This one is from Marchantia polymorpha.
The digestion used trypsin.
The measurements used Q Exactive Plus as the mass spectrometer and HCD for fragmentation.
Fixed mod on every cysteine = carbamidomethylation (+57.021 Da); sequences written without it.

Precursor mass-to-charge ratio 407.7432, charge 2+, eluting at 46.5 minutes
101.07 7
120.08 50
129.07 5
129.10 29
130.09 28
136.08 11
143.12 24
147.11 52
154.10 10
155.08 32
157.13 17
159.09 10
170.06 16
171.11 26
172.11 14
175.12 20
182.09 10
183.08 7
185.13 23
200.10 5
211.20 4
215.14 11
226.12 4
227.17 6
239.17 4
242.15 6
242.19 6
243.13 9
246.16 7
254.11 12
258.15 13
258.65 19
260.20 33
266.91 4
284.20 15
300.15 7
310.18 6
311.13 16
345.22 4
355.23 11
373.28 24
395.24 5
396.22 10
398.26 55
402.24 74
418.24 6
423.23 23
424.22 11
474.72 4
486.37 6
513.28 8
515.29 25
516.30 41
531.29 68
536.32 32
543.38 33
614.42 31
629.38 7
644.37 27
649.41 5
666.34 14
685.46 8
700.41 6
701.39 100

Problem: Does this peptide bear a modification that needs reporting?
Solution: None.

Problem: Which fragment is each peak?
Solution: y1 = 175.12 | y2 = 246.16 | y3 = 345.22 | y4 = 402.24 | y5 = 531.29 | y6 = 644.37 | y7 = 701.39 | b2 = 171.11 | b3 = 284.20 | y5-H2O = 513.28 | a2 = 143.12 | internal GLE = 300.15

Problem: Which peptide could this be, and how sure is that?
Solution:
#1 LGLEGVAR [near certain, 99%]
Probably mixed in: QAAGLLLK/2 at m/z 407.26, with y1 = 147.11 | b2 = 200.10 | y2 = 260.20 | y3 = 373.28 | y4 = 486.37 | y5 = 543.38 | y6 = 614.42 | y7 = 685.46